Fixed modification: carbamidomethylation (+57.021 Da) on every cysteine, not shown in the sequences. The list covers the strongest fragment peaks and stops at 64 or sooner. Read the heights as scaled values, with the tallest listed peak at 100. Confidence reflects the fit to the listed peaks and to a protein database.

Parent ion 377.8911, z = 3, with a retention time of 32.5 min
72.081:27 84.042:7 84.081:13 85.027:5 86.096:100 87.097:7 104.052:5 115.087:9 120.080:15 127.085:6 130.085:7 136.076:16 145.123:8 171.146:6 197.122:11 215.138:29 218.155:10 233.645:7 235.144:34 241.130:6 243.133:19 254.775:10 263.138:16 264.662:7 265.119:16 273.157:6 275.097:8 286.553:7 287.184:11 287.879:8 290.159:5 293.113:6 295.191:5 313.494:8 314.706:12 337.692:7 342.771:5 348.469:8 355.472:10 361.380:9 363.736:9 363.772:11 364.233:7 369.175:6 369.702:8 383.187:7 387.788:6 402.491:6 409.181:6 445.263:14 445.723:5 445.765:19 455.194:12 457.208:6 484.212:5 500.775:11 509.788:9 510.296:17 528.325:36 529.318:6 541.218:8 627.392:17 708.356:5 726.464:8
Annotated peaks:
imm. V 72.08
imm. K-NH3 84.08
imm. L/I 86.10
imm. Y 136.08
a2+ 215.14
YV-CO internal 235.14
b2+ 243.13
YV internal 263.14
y4++ 264.66
EY-CO internal 265.12
EY internal 293.11
y6++ 363.74
y7++ 445.26
y8-H2O++ 500.78
y8++ 509.79
y4+ 528.33
y5+ 627.39
y6+ 726.46
Peptide call: LEYVVPQKR
Reliability: firm
Elemental formula: C52H86N14O14
Monoisotopic mass: 1130.6448 Da
Matched intensity: 51%
Bonds covered: 5 of 8
Organism: Haloferax mediterranei
Neutral mass: 1130.651 Da
Residues the ladder does not order: P6-R9

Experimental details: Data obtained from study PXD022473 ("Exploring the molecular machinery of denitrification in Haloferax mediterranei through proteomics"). Species of origin: Haloferax mediterranei ATCC 33500. Sample conditions: strain: R-4 (ATCC 33500); material: membrane fraction (detergent micelles); genotype: wild type; treatment: anaerobic with 50 mM nitrate (denitrifying); time: 6 days anaerobic incubation; medium: 20% salt water with 0.5% yeast extract; extract: Triton X-100 solubilised membrane proteins; method: reversed-phase peptide LC, positive ESI QTOF, Auto MS/MS. Cleaved with trypsin. Precursors were fragmented using CID.